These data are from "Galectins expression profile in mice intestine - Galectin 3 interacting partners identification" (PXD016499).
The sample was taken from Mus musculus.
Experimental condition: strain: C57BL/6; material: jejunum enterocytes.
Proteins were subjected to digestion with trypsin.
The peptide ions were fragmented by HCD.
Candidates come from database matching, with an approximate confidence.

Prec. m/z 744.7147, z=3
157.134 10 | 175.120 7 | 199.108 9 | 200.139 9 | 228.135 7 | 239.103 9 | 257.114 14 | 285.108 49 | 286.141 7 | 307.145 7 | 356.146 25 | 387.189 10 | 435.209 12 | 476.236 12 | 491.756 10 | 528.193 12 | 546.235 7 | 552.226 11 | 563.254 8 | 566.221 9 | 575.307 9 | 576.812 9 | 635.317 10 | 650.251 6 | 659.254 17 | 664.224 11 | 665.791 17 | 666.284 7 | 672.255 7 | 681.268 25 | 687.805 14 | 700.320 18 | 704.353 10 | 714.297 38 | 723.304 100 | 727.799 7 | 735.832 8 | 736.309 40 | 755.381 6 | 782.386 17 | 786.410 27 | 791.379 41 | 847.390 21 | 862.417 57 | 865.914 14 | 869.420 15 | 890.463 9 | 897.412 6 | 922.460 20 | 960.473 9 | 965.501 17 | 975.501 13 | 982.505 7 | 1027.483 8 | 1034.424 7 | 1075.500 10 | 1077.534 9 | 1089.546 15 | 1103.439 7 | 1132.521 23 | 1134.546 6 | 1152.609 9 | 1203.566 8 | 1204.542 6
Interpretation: (+57.02)-LGIPMSVLM(+15.99)GANIASEVAEEK
Chance of being right: 25%
Next best: (+57.02)-LGIPM(+15.99)SVLMGANIASEVAEEK (15%)
Labelled peaks for the first candidate:
- 476.236: y4+
- 575.307: y5+
- 704.353: y6+
- 791.379: y7+
- 862.417: y8+
- 975.501: y9+
- 1089.546: y10+
- 228.135: b2+
- 387.189: y3-H2O+
- 200.139: a2+